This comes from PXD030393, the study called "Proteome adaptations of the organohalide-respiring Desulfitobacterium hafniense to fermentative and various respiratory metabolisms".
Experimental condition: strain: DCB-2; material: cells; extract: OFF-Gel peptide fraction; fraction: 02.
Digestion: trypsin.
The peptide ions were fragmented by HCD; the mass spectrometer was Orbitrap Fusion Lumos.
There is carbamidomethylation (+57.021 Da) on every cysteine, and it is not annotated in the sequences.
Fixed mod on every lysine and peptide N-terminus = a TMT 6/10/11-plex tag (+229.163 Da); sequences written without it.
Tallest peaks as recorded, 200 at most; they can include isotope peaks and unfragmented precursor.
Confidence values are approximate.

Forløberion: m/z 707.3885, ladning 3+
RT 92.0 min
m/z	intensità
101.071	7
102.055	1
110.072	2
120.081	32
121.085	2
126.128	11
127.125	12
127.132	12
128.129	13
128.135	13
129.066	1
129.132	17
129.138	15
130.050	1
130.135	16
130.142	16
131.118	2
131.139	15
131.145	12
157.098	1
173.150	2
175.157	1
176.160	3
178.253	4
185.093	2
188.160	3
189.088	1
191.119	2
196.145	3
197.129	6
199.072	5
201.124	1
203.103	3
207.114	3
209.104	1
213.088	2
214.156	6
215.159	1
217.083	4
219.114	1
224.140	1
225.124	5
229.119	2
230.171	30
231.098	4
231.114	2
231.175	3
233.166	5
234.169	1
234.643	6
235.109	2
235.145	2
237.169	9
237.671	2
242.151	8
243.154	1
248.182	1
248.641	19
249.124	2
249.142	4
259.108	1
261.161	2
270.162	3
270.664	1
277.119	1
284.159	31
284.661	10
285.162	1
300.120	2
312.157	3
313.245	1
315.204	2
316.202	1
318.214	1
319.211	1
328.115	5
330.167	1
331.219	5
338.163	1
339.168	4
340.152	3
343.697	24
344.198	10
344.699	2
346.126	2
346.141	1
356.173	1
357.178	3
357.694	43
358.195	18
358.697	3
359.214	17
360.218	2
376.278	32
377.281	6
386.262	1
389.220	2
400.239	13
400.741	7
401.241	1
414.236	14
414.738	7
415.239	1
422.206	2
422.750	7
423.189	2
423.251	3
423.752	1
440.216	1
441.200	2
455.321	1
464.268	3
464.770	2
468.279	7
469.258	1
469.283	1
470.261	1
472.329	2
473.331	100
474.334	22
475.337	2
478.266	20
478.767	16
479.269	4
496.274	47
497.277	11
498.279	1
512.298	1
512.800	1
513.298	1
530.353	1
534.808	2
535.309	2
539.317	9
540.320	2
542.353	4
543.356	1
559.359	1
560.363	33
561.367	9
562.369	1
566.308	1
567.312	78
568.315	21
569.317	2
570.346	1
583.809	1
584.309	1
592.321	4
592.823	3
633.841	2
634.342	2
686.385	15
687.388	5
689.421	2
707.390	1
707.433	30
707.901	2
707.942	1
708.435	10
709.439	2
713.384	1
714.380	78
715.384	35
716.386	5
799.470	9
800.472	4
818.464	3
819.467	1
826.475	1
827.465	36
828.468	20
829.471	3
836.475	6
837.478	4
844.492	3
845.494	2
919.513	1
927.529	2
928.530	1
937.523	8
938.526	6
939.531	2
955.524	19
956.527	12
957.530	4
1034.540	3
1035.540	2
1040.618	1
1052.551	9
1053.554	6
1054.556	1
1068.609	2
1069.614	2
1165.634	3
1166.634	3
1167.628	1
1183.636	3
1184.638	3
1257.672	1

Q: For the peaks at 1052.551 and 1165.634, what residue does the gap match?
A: The residue mass of leucine or isoleucine (L/I) is 113.084, which matches the gap of 113.083.

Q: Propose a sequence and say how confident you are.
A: EHAFIQIDTEFSPK
Estimated probability: 0.99

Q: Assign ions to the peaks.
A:
101.071 → imm Q
102.055 → imm E
110.072 → imm H
120.081 → imm F
121.085 → imm F M+1
126.128 → reporter
127.125 → reporter
127.132 → reporter
128.129 → reporter
128.135 → reporter
129.132 → reporter
129.138 → reporter
130.135 → reporter
130.142 → reporter
131.139 → reporter
131.145 → reporter
157.098 → internal SP-CO
185.093 → internal SP
189.088 → internal DT-CO
191.119 → internal AF-CO
199.072 → internal DT-H2O
201.124 → internal ID-CO
203.103 → internal TE-CO
207.114 → internal FS-CO
209.104 → internal HA
213.088 → internal TE-H2O
214.156 → internal IQ-CO
215.159 → internal IQ-CO M+1
217.083 → internal DT
219.114 → internal AF
229.119 → internal ID
230.171 → tag ion
231.098 → internal TE
231.175 → tag ion M+1
233.166 → internal FI-CO
234.169 → internal FI-CO M+1
235.109 → internal FS
237.169 → y2^2
237.671 → y2^2 M+1
242.151 → internal IQ
243.154 → internal IQ M+1
248.641 → b2^2
249.124 → internal EF-CO
249.142 → b2^2 M+1
259.108 → internal EF-H2O
261.161 → internal FI
277.119 → internal EF
284.159 → b3^2
284.661 → b3^2 M+1
285.162 → b3^2 M+2
312.157 → internal IDT-H2O
328.115 → internal DTE-H2O
330.167 → internal IDT
331.219 → a1
346.126 → internal DTE
356.173 → internal HAF
357.178 → internal QID
357.694 → b4^2
358.195 → b4^2 M+1
358.697 → b4^2 M+2
359.214 → b1
360.218 → b1 M+1
376.278 → y1
377.281 → y1 M+1
389.220 → internal FIQ
414.236 → b5^2
414.738 → b5^2 M+1
415.239 → b5^2 M+2
455.321 → y2-H2O
468.279 → a2
469.258 → internal HAFI
469.283 → a2 M+1
470.261 → internal IQID
473.331 → y2
474.334 → y2 M+1
475.337 → y2 M+2
478.266 → b6^2
478.767 → b6^2 M+1
479.269 → b6^2 M+2
496.274 → b2
497.277 → b2 M+1
498.279 → b2 M+2
534.808 → b7^2
535.309 → b7^2 M+1
539.317 → a3
540.320 → a3 M+1
542.353 → y3-H2O
543.356 → y3-H2O M+1
560.363 → y3
561.367 → y3 M+1
562.369 → y3 M+2
567.312 → b3
568.315 → b3 M+1
569.317 → b3 M+2
583.809 → b8-NH3^2
584.309 → b8-NH3^2 M+1
592.321 → b8^2
592.823 → b8^2 M+1
633.841 → b9-H2O^2
634.342 → b9-H2O^2 M+1
686.385 → a4
687.388 → a4 M+1
689.421 → y4-H2O
707.390 → parent^3
714.380 → b4
715.384 → b4 M+1
716.386 → b4 M+2
799.470 → a5
800.472 → a5 M+1
818.464 → y5-H2O
819.467 → y5-H2O M+1
827.465 → b5
828.468 → b5 M+1
829.471 → b5 M+2
836.475 → y5
837.478 → y5 M+1
919.513 → y6-H2O
927.529 → a6
928.530 → a6 M+1
937.523 → y6
938.526 → y6 M+1
939.531 → y6 M+2
955.524 → b6
956.527 → b6 M+1
957.530 → b6 M+2
1034.540 → y7-H2O
1035.540 → y7-H2O M+1
1040.618 → a7
1052.551 → y7
1053.554 → y7 M+1
1054.556 → y7 M+2
1068.609 → b7
1069.614 → b7 M+1
1165.634 → y8
1166.634 → y8 M+1
1167.628 → y8 M+2
1183.636 → b8
1184.638 → b8 M+1